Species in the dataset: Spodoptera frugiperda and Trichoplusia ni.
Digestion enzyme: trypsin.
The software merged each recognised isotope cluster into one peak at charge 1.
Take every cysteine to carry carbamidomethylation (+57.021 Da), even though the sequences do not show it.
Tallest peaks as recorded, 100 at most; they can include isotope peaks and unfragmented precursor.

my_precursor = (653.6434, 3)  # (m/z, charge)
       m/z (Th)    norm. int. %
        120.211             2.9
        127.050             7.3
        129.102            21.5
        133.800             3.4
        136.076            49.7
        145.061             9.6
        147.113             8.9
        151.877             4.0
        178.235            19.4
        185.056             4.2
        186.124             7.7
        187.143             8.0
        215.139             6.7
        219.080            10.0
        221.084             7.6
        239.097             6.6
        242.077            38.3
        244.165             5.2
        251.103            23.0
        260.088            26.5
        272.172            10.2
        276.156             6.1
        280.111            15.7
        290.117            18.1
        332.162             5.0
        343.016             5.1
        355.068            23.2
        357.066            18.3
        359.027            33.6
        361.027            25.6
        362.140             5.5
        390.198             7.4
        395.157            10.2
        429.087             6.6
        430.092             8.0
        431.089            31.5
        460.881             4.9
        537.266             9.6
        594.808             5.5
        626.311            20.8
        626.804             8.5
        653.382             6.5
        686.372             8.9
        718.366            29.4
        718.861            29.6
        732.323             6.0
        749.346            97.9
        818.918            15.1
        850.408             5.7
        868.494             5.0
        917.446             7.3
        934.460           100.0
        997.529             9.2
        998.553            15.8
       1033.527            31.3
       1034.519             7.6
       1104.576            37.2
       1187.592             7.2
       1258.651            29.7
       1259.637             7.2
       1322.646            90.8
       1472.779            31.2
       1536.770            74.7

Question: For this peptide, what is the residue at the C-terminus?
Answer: Residue: lysine (K).

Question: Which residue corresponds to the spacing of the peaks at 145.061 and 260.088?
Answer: The distance between the peaks is 115.027, which fits the residue mass of aspartate (D), 115.027.

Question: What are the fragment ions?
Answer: y1 +K at 147.11; y2 +E at 276.16; y3 +N at 390.20; y4 +F at 537.27; y6 +PD at 749.35; y8 +GK at 934.46; y9 +V at 1033.53; y10 +A at 1104.58; y11²⁺ +M[Oxidation] at 626.31; y12 +A at 1322.65; y13²⁺ +L at 718.37; y14 +T at 1536.77; b2 +GS at 145.06; b3 +D at 260.09; y1-H2O at 129.10; y6-NH3 at 732.32; y8-NH3 at 917.45; y12-CH4SO at 1258.65; y14-CH4SO at 1472.78; b2-H2O at 127.05; b3-H2O at 242.08; int GK at 186.12; int TL-CO at 187.14; int TL at 215.14; int AM[Oxidation] at 219.08; int AM[Oxidation]A at 290.12; int LAM[Oxidation] at 332.16; imm. Y at 136.08; y13²⁺ iso1 at 718.86

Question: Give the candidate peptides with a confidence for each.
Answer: GSDYTLAM[Oxidation]AVGKPDFNEK
Posterior probability: 99%
Not ruled out: none

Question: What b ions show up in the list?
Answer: b2 and b3.

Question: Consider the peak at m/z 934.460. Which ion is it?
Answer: The signal at m/z 934.460 corresponds to y8, namely the last 8 residues (GKPDFNEK), charge 1+.

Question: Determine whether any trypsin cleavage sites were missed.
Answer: No site was missed.